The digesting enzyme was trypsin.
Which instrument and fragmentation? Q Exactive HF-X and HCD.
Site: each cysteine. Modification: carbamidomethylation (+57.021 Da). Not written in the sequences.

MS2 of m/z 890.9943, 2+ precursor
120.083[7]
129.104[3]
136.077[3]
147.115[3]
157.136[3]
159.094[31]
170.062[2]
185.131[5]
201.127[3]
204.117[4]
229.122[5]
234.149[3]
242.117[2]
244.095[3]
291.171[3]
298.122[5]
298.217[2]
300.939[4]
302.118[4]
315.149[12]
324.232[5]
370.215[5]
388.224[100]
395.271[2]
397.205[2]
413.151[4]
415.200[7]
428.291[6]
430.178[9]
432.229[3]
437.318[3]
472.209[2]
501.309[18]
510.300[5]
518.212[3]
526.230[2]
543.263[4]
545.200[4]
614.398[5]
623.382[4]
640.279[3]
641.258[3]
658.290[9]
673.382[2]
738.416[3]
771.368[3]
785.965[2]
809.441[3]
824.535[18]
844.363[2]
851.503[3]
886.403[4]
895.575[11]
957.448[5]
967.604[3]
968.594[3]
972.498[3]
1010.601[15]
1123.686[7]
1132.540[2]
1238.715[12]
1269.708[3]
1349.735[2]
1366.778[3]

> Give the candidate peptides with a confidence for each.
LDWQDLDAPIIIPGSK
Confidence: 99%

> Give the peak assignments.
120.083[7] n/a
129.104[3] y1-18
136.077[3] n/a
147.115[3] y1
157.136[3] n/a
159.094[31] immonium W
170.062[2] n/a
185.131[5] n/a
201.127[3] a2
204.117[4] n/a
229.122[5] b2
234.149[3] y2
242.117[2] int PGS
244.095[3] int QD
291.171[3] y3
298.122[5] n/a
298.217[2] n/a
300.939[4] n/a
302.118[4] int DW
315.149[12] int WQ
324.232[5] int PII
370.215[5] y4-18
388.224[100] y4
395.271[2] int APII
397.205[2] n/a
413.151[4] n/a
415.200[7] b3
428.291[6] n/a
430.178[9] int DWQ
432.229[3] n/a
437.318[3] int PIII
472.209[2] int QDLD
501.309[18] y5
510.300[5] n/a
518.212[3] n/a
526.230[2] n/a
543.263[4] b4
545.200[4] n/a
614.398[5] y6
623.382[4] n/a
640.279[3] b5-18
641.258[3] b5-17
658.290[9] b5
673.382[2] n/a
738.416[3] n/a
771.368[3] b6
785.965[2] n/a
809.441[3] n/a
824.535[18] y8
844.363[2] n/a
851.503[3] n/a
886.403[4] b7
895.575[11] y9
957.448[5] b8
967.604[3] n/a
968.594[3] n/a
972.498[3] n/a
1010.601[15] y10
1123.686[7] y11
1132.540[2] n/a
1238.715[12] y12
1269.708[3] n/a
1349.735[2] y13-17
1366.778[3] y13